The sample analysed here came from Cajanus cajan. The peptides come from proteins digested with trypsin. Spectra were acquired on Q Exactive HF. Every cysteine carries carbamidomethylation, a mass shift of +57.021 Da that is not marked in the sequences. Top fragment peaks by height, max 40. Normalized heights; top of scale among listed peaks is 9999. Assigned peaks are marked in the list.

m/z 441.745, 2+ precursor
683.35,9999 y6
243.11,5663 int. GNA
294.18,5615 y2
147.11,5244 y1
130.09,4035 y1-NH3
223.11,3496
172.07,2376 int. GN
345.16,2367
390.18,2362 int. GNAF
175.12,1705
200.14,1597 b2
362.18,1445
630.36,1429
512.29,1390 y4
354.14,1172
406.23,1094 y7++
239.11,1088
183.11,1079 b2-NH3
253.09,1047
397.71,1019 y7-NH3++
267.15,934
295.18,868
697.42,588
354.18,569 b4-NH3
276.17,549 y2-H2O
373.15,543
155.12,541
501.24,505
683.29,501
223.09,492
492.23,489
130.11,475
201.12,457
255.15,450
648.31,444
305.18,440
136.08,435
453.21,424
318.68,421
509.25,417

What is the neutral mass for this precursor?
Taking the proton mass 1.00728 off the m/z and then multiplying by 2 gives 881.475 Da.

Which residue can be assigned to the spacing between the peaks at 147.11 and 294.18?
The residue matching the gap of 147.07 is phenylalanine (F), residue mass 147.07.

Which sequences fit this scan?
- AKGNAFFK, probability 0.99